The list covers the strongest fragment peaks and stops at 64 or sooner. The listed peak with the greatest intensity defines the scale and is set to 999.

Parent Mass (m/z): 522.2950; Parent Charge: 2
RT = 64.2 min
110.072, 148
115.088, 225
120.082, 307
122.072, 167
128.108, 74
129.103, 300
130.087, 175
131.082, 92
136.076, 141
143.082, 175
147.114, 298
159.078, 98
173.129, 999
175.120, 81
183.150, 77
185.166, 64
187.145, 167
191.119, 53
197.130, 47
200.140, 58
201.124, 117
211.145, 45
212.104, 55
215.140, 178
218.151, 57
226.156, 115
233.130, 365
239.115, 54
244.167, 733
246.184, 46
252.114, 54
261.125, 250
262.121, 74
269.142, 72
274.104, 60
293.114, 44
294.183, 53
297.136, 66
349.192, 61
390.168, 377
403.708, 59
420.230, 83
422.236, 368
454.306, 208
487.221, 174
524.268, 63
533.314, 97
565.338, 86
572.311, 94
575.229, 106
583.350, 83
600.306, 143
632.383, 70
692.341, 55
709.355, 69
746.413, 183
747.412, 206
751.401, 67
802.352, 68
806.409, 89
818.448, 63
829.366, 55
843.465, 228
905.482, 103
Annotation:
147.114  y1
244.167  y2
454.306  y4
583.350  y5
746.413  y6
843.465  y7
422.236  y7^2+
201.124  b2
129.103  y1-H2O
130.087  y1-NH3
226.156  y2-H2O
565.338  y5-H2O
173.129  a2
390.168  internal PYE
487.221  internal PYEP
600.306  internal PYEPI
136.076  immonium Y
Assignment: SIPYEPIPK, 99%
PTMs: none | Molecular formula: C50H78N10O14 | Theoretical neutral mass: 1042.5699 Da | Error: +5.3 ppm | Intensity explained: 50% | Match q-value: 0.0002 | Protein match: Mitochondrial 54S ribosomal protein YmL20 (CAALFM_C503410CA, Q59QT4) | Taxon: Candida albicans | Order not shown by the fragments: S1-I2, P6-I7

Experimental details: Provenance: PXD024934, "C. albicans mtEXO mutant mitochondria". Biological source: Candida albicans. Sample conditions: material: isolated mitochondria; extract: FASP trypsin digest. Proteolytic enzyme: trypsin. Instrument used: LTQ Orbitrap Elite. Fragmentation used: HCD.